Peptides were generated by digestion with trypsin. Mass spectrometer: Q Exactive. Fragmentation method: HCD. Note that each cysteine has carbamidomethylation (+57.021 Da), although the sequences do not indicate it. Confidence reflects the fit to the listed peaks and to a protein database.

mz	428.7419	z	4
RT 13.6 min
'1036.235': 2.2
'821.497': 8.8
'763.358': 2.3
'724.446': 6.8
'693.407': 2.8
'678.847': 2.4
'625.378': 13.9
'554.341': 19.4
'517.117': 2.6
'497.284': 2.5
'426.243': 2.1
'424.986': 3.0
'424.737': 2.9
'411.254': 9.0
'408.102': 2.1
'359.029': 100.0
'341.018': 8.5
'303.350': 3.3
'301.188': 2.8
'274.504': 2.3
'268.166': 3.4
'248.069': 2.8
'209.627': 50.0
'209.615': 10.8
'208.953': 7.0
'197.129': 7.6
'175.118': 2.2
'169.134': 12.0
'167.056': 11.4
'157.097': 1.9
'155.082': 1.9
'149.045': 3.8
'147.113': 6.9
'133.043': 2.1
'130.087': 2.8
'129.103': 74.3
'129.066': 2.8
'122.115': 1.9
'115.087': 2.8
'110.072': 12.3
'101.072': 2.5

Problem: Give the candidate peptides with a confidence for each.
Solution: KKVCSCKPVAPRPGK
Certainty: 0.99

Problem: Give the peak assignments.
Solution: 147.113 y1 | 301.188 y3 | 554.341 y5 | 625.378 y6 | 724.446 y7 | 821.497 y8 | 411.254 y8²⁺ | 274.504 y8³⁺ | 678.847 y12²⁺ | 129.103 b2²⁺ | 763.358 b6 | 130.087 y1-NH3 | 268.166 int PVA | 408.102 int CSC | 133.043 C(cam) immonium

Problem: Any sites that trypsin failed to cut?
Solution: 2, namely after K1 and K2.

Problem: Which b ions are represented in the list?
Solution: b2 and b6.

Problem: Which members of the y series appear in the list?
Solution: y1, y3, y5, y6, y7, y8 and y12.

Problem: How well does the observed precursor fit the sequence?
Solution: The expected m/z is 428.7419, making the error 0.0 ppm.